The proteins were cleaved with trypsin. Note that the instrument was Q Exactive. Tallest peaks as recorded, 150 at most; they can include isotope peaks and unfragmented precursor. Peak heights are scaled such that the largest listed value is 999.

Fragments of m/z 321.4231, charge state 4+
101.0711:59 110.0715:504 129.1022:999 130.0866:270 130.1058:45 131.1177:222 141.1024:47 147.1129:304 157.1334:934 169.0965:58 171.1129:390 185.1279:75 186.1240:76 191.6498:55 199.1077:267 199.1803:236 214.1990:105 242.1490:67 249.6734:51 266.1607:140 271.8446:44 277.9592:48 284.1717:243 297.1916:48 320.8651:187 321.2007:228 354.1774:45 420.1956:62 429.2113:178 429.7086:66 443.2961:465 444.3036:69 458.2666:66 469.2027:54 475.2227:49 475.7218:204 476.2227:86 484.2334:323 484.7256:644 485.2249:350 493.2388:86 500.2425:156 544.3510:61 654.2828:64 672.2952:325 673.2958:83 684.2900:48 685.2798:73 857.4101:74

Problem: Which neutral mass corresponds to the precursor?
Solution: 1281.663 Da, the result of (m/z minus 1.00728) times 4.

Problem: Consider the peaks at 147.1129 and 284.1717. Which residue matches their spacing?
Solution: The spacing comes out at 137.0588. That corresponds to histidine (H), residue mass 137.0589.

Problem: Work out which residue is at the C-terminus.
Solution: Lysine, symbol K.

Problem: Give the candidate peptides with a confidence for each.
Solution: ALLQGKGDSEHK (99%)

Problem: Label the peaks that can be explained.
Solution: 101.0711 -> imm(Q); 110.0715 -> imm(H); 129.1022 -> y1-H2O; 130.0866 -> y1-NH3; 130.1058 -> y1-H2O iso1; 147.1129 -> y1; 157.1334 -> a2; 185.1279 -> b2; 186.1240 -> int GK; 242.1490 -> int LQ; 266.1607 -> y2-H2O; 284.1717 -> y2; 297.1916 -> b6-H2O²⁺; 429.2113 -> y8²⁺; 429.7086 -> y8²⁺ iso1; 484.2334 -> y9-H2O²⁺; 484.7256 -> y9-NH3²⁺; 485.2249 -> y9-NH3²⁺ iso1; 493.2388 -> y9²⁺; 500.2425 -> y4; 654.2828 -> y6-H2O; 672.2952 -> y6; 673.2958 -> y6 iso1; 857.4101 -> y8

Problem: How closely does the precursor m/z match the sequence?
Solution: The deviation from the calculated m/z of 321.4242 is -3.4 ppm.

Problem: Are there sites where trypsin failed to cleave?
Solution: 1 in total, after K6.

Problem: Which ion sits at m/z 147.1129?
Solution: m/z 147.1129 corresponds to y1, i.e. the last residue (K), charge 1+.